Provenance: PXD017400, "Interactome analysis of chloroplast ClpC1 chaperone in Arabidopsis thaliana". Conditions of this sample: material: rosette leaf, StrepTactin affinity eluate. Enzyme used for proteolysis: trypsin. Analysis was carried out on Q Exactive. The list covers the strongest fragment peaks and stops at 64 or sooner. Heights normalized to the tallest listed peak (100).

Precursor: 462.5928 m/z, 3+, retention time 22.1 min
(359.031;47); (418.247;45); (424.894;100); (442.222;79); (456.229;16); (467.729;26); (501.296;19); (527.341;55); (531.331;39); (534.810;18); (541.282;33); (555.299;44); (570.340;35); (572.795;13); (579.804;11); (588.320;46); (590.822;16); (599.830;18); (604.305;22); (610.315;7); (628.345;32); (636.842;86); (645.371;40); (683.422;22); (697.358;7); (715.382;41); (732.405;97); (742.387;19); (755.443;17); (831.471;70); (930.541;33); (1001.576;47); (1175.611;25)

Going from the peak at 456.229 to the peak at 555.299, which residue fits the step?
The gap amounts to 99.070; the matching residue is valine (V) at residue mass 99.068.

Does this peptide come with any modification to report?
Reportable modification: yes; propionamide on C3.

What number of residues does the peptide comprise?
12 residues in total.

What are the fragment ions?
{"y3 +DRK": 418.247, "y4 +L": 531.331, "y5 +N": 645.371, "y6 +S": 732.405, "y7 +V": 831.471, "y8 +V": 930.541, "y9 +A": 1001.576, "y9^2+": 501.296, "y10 +C(pam)": 1175.611, "y10^2+": 588.320, "y11^2+ +P": 636.842, "b4": 456.229, "b5 +V": 555.299, "y5-NH3": 628.345, "y6-NH3": 715.382, "y10-NH3^2+": 579.804, "internal-PC(pam)AVV": 541.282}

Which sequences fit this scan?
  IPC(pam)AVVSNLDRK, probability 90%

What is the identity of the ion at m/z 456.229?
For m/z 456.229, the assignment is b4: the first 4 residues (IPCA), charge 1+.

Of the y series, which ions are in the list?
y3, y4, y5, y6, y7, y8, y9, y10 and y11.